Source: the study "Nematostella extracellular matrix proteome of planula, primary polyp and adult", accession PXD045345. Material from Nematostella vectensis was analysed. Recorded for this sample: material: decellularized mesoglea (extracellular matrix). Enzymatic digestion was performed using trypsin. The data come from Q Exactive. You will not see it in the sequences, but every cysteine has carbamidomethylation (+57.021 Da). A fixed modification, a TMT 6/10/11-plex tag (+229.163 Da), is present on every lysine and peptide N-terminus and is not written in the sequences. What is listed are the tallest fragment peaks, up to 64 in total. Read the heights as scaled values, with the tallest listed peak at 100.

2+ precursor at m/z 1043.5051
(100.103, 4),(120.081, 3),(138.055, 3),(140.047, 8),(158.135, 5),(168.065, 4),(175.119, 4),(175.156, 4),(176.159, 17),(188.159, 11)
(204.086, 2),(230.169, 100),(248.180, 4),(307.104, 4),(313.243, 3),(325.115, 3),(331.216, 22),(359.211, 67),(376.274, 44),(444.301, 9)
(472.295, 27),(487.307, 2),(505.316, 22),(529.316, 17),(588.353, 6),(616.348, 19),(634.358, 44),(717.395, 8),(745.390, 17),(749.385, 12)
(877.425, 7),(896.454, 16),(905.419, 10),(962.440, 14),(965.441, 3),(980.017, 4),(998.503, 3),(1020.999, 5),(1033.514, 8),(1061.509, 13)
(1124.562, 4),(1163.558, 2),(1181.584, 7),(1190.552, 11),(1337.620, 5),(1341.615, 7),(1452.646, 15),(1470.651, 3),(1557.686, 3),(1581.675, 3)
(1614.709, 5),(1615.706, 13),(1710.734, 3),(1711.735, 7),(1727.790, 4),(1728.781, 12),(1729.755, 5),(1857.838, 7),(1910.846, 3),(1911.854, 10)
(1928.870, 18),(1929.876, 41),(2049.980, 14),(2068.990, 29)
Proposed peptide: ELGSECGVEFDEEK
Probability: 99%
PTMs: only the fixed ones
Formula: C83[13C]8H142N18[15N]2O33S
Calculated monoisotopic mass: 2084.9978 Da
Precursor mass error: -1.0 ppm
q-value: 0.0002
Source protein: Dolichyl-diphosphooligosaccharide--protein glycosyltransferase 48 kDa subunit (NEMVEDRAFT_v1g186036, A7S5W3)
Protein positions: 123-136
Species: Nematostella vectensis
Annotation: {"376.27": "y1", "505.32": "y2", "634.36": "y3", "749.39": "y4", "896.45": "y5", "1124.56": "y7", "1181.58": "y8", "1341.62": "y9", "1470.65": "y10", "1557.69": "y11", "1614.71": "y12", "1727.79": "y13", "359.21": "b1", "472.30": "b2", "529.32": "b3", "616.35": "b4", "745.39": "b5", "905.42": "b6", "962.44": "b7", "1061.51": "b8", "1190.55": "b9", "1337.62": "b10", "1452.65": "b11", "1581.68": "b12", "1710.73": "b13", "487.31": "y2-H2O", "331.22": "a1", "444.30": "a2", "588.35": "a4", "717.40": "a5", "877.43": "a6", "1033.51": "a8", "120.08": "imm F", "230.17": "cleaved tag"}